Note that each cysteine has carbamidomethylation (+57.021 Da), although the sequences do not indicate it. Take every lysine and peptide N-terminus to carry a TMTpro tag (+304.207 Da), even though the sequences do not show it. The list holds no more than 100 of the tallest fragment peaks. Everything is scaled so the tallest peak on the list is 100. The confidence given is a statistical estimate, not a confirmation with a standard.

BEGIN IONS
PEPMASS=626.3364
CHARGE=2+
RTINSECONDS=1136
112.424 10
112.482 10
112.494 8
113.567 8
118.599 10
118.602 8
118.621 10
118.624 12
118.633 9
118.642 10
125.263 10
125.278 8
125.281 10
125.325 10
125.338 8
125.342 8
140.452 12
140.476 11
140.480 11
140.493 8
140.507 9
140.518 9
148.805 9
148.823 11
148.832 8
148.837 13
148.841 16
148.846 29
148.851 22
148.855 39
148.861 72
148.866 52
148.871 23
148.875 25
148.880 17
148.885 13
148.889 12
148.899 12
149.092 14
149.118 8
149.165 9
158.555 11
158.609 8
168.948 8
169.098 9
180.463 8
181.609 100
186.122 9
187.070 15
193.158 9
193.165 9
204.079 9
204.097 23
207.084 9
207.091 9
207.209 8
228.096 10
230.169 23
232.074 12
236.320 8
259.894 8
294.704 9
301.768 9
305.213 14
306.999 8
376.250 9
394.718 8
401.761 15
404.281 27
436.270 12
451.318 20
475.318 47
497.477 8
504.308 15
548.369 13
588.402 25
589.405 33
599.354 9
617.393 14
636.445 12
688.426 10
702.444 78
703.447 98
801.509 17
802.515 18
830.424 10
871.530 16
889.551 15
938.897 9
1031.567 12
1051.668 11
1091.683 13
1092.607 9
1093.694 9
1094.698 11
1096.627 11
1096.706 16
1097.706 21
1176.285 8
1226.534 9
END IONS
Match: VALNVSCAN (0.98)
Formula: C46[13C]7H91N13[15N]2O17S; Monoisotopic mass: 1250.6614 Da; Precursor error: -2.5 ppm; Intensity explained: 15%; Bond coverage: 6 of 8; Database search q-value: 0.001; Taxon: Homo sapiens; Peptide ends: one end was not made by the enzyme
Explained peaks: b4 702.444, b2 475.318, b1 404.281, b3 588.402, y2 204.097, b5 801.509, y2-NH3 187.070, cleaved tag 305.213

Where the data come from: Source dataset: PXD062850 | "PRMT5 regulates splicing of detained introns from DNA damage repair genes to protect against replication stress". The sample was taken from Homo sapiens. Proteins were subjected to digestion with trypsin. Fragment spectra were generated by HCD and measured on Orbitrap Eclipse.